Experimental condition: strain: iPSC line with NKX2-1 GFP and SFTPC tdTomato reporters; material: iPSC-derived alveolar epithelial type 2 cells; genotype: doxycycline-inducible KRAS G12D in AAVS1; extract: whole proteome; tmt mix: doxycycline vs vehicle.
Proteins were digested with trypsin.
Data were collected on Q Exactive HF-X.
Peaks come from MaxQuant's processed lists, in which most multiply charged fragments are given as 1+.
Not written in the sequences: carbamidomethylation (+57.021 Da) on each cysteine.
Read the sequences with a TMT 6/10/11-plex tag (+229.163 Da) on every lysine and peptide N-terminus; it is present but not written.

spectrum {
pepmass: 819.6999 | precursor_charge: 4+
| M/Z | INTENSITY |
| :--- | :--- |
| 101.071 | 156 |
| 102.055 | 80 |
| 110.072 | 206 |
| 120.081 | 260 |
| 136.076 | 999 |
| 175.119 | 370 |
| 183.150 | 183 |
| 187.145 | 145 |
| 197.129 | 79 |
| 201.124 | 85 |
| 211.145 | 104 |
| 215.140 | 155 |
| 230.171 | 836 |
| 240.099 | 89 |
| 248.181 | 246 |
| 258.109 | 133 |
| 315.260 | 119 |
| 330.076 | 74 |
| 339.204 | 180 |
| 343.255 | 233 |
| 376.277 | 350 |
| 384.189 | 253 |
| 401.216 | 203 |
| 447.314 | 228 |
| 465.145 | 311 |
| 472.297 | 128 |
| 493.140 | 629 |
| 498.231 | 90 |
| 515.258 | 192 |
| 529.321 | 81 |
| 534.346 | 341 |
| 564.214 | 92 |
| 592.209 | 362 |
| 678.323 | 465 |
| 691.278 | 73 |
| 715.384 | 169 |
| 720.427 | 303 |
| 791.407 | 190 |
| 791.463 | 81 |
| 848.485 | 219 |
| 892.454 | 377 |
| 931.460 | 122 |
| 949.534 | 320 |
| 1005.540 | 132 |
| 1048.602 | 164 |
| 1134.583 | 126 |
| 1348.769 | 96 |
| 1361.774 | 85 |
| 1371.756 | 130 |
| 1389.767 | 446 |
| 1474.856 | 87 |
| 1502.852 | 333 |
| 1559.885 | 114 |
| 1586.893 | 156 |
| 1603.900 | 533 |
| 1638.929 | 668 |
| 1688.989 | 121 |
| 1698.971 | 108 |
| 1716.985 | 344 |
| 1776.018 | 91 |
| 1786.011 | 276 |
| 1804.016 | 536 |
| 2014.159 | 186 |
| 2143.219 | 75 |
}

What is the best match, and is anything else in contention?
IEQDTDTKITISPLQELTLYNPER
Match probability: 99%

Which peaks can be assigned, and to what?
101.071 immonium Q | 102.055 immonium E | 136.076 immonium Y | 175.119 y(1) | 183.150 int(PL-CO) | 187.145 int(IT-CO) | 197.129 int(IT-H2O) | 201.124 int(IS) | 211.145 int(PL) | 215.140 int(IT) | 230.171 cleaved tag | 240.099 int(EQ-H2O) | 258.109 int(EQ) | 315.260 a(1) | 339.204 int(PLQ) | 343.255 b(1) | 384.189 y(3)-NH3 | 401.216 y(3) | 472.297 b(2) | 498.231 y(4)-NH3 | 515.258 y(4) | 678.323 y(5) | 715.384 b(4) | 791.407 y(6) | 892.454 y(7) | 931.460 b(6) | 1005.540 y(8) | 1134.583 y(9) | 1361.774 a(8) | 1371.756 b(8)-H2O | 1389.767 b(8) | 1474.856 a(9) | 1502.852 b(9) | 1603.900 b(10) | 1688.989 a(11) | 1698.971 b(11)-H2O | 1716.985 b(11) | 1776.018 a(12) | 1786.011 b(12)-H2O | 1804.016 b(12) | 2014.159 b(14)

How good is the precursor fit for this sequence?
theoretical_mz=819.6998; error=+0.1 ppm.